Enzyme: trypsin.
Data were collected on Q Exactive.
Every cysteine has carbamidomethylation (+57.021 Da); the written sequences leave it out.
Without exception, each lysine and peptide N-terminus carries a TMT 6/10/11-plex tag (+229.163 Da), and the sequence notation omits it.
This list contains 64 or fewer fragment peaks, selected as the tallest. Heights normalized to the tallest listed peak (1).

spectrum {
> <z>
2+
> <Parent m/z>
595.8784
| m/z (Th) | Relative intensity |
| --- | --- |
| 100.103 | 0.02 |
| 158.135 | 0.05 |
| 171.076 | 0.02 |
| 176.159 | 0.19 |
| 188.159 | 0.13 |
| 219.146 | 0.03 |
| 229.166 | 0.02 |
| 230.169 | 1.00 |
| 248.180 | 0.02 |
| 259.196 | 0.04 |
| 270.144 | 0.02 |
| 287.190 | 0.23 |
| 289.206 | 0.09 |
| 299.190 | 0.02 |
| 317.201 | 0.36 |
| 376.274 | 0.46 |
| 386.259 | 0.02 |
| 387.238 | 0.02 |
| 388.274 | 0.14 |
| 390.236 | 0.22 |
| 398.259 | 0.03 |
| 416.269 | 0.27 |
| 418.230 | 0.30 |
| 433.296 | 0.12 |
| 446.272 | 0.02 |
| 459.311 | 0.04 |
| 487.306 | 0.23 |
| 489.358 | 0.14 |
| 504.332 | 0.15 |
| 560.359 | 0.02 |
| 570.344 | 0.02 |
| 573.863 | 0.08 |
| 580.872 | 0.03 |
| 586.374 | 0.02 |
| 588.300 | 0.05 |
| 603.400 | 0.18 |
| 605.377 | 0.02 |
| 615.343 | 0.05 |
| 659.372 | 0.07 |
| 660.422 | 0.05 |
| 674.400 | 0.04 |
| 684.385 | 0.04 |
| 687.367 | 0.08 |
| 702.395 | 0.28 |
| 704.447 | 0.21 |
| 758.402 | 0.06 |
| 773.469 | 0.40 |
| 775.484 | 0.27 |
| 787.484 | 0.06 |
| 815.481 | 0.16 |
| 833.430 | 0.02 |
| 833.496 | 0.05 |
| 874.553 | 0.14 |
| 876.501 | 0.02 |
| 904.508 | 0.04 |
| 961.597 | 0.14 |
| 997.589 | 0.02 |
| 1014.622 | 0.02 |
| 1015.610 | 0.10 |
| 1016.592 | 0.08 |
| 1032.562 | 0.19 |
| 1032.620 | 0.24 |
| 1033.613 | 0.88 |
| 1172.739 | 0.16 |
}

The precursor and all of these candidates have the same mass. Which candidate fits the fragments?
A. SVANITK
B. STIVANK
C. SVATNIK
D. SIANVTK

C - SVATNIK. A count of matched b and y ions gives 8 for A, 5 for B, 11 for C and 4 for D.

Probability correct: 99%
Labelled peaks: 376.274 -> y1, 489.358 -> y2, 603.400 -> y3, 704.447 -> y4, 775.484 -> y5, 874.553 -> y6, 317.201 -> b1, 416.269 -> b2, 487.306 -> b3, 702.395 -> b5, 815.481 -> b6, 586.374 -> y3-NH3, 398.259 -> b2-H2O, 570.344 -> b4-H2O, 684.385 -> b5-H2O, 289.206 -> a1, 388.274 -> a2, 459.311 -> a3, 674.400 -> a5, 787.484 -> a6, 230.169 -> intact tag